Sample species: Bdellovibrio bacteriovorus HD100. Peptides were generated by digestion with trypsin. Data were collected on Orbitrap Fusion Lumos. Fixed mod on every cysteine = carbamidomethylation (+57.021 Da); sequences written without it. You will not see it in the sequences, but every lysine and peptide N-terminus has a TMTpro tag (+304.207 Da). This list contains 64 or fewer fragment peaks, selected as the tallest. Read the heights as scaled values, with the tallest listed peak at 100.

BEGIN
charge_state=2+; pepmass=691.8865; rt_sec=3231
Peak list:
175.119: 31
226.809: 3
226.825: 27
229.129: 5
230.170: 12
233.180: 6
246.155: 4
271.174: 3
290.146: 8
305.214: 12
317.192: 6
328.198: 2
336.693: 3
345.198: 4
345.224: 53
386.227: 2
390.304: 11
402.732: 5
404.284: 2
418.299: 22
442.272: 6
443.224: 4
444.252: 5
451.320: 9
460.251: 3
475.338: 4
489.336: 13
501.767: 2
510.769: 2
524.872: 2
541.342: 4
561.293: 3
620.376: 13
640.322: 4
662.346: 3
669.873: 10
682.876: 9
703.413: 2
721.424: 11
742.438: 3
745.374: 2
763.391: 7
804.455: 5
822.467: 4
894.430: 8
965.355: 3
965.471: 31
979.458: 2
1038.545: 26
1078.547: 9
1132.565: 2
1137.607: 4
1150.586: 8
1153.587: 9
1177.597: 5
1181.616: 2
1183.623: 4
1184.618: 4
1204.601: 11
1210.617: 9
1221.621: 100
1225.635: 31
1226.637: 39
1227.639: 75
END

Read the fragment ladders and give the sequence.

For precursor m/z 691.8865 and charge 2+: neutral mass 1381.758 Da.

y series | from C-terminus | start H2O + H+ (19.018):
y1 175.119: +156.101 = R
y2 246.155: +71.036 = A
y3 345.224: +99.069 = V
y4 460.251: +115.027 = D
y5 561.293: +101.042 = T
y6 662.346: +101.053 = T
y7 763.391: +101.045 = T
y8 894.430: +131.039 = M
y9 965.471: +71.041 = A
Interval from the last y ion to the full peptide (MH+): 417.29 = L/I with the terminal +304.21

b ladder, starting at 1.007 for a proton, read from the N-terminus:
b1 418.299: +417.292 = L/I with the terminal +304.21
b2 489.336: +71.037 = A
b3 620.376: +131.040 = M
b4 721.424: +101.048 = T
b5 822.467: +101.043 = T
b7 1038.545: +216.078 = a gap that may be D + T, or E + S (this step gives no order)
b8 1137.607: +99.062 = V
How far from the last b ion to MH+ minus water? 227.15 = a gap that may be A + R (this step gives no order)

The peptide comes out as IAMTTTDVAR, calculated mass 1381.756 Da. Caveat: nothing in these steps tells L from I.

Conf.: confident, 99%
Fragment assignments: 175.119 [y1 +R], 246.155 [y2 +A], 345.224 [y3 +V], 460.251 [y4 +D], 561.293 [y5 +T], 662.346 [y6 +T], 763.391 [y7 +T], 894.430 [y8 +M], 965.471 [y9 +A], 418.299 [b1 +I], 489.336 [b2 +A], 620.376 [b3 +M], 721.424 [b4 +T], 822.467 [b5 +T], 1038.545 [b7 +TD], 1137.607 [b8 +V], 229.129 [y2-NH3], 328.198 [y3-NH3], 443.224 [y4-NH3], 745.374 [y7-H2O], 703.413 [b4-H2O], 804.455 [b5-H2O], 390.304 [a1], 682.876 [precursor-H2O^2], 305.214 [tag ion]